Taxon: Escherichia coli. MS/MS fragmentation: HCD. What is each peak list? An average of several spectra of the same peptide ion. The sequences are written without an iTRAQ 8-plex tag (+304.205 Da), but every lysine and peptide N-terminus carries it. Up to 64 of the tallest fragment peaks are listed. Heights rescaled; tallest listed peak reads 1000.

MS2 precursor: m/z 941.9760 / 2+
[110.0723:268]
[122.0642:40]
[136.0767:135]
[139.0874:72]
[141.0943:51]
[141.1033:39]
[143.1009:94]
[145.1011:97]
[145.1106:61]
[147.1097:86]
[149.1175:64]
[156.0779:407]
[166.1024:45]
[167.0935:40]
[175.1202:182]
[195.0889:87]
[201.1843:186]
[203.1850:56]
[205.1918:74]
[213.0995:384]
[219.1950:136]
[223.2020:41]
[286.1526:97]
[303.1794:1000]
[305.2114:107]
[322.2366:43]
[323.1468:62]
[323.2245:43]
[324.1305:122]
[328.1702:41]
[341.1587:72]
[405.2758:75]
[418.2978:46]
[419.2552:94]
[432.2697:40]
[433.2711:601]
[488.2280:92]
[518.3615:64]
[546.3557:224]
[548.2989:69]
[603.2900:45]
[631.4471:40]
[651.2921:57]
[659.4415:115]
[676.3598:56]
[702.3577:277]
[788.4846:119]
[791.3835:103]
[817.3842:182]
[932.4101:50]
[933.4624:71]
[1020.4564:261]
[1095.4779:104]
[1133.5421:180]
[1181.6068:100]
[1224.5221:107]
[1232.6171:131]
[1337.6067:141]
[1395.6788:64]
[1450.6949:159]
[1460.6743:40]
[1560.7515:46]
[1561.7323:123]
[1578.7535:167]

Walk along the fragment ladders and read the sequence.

Converting the precursor at m/z 941.9760 (2+) to neutral mass gives 1881.937 Da.

The y series goes from the C-terminus, and its starting value is water plus a proton (19.018):
y1 175.1202: +156.1024 = R
y2 303.1794: +128.0592 = Q
y? 603.2900: +300.1106 = possibly H + Y, or N + W
y? 702.3577: +99.0677 = V
y? 817.3842: +115.0265 = D
y? 932.4101: +115.0259 = D
y? 1095.4779: +163.0678 = Y
y? 1224.5221: +129.0442 = E
y? 1337.6067: +113.0846 = L/I
y? 1450.6949: +113.0882 = L/I
Beyond the last y ion, up to the whole peptide (MH+): 432.25 = Q with the terminal +304.21

b ions in order from the N-terminus, measured from a proton (1.007):
b1 433.2711: +432.2638 = Q with the terminal +304.21
b2 546.3557: +113.0846 = L/I
b3 659.4415: +113.0858 = L/I
b4 788.4846: +129.0431 = E
b? 1181.6068: +393.1222 = a gap of unknown composition

These steps get as far as QLLEYDDV{300.1106}QR, leaving the gaps open. L stands for leucine or isoleucine, which have the same mass.

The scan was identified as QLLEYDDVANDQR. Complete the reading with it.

Gap 300.1106 -> AND (300.107)
Total: 1881.938 Da calculated, 1881.937 Da from the precursor.

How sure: 99%
Marked peaks: 136.0767 immonium Y | 175.1202 y1 | 286.1526 y2-NH3 | 303.1794 y2 | 305.2114 cleaved tag | 405.2758 a1 | 433.2711 b1 | 518.3615 a2 | 546.3557 b2 | 603.2900 y5 | 631.4471 a3 | 659.4415 b3 | 702.3577 y6 | 788.4846 b4 | 817.3842 y7 | 932.4101 y8 | 933.4624 precursor-NH3++ | 1095.4779 y9 | 1181.6068 b7 | 1224.5221 y10 | 1337.6067 y11 | 1450.6949 y12